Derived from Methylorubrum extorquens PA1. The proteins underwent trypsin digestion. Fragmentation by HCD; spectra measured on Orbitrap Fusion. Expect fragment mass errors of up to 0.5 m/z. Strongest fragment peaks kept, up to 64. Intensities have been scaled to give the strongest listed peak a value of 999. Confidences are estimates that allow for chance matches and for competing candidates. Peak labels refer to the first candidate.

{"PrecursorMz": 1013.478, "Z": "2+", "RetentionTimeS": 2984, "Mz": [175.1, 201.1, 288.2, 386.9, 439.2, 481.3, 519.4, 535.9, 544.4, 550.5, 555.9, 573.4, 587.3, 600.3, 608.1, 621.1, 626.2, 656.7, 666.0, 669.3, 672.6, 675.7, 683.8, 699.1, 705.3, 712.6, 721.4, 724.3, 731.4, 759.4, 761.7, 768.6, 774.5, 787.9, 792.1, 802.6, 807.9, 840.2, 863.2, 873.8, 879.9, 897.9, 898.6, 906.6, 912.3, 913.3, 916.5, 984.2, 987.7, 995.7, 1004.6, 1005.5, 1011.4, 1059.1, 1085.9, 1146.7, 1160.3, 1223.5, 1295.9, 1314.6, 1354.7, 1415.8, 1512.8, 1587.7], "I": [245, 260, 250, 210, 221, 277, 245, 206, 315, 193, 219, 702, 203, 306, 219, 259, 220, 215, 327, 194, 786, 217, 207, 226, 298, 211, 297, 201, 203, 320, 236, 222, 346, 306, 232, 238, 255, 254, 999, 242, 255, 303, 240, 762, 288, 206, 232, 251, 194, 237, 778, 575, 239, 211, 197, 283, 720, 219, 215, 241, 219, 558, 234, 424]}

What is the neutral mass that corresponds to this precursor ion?
2024.941 Da, the result of (m/z minus 1.00728) times 2.

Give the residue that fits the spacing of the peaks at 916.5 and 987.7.
The step is 71.2; alanine (A) has residue mass 71.0 and matches it.

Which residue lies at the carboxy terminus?
R (arginine).

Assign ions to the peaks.
863.2 -> y16^2, 672.6 -> y6, 1004.6 -> parent-18^2, 906.6 -> y17^2, 573.4 -> y5, 1415.8 -> y13, 1587.7 -> y15, 288.2 -> y2, 175.1 -> y1, 1314.6 -> y12, 898.6 -> y8-18, 1512.8 -> y14-18, 916.5 -> y8, 792.1 -> b15^2, 439.2 -> b4, 555.9 -> b11^2, 1354.7 -> b13, 712.6 -> b7, 987.7 -> y9

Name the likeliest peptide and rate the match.
DVSHGDTQAQAEDVEGVLR
Estimated confidence: 99%
Next best: none found

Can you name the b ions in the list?
b4, b7, b11, b13 and b15.

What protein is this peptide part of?
GTPase HflX (hflX, A0A2N9AQC5), residues 316 to 334.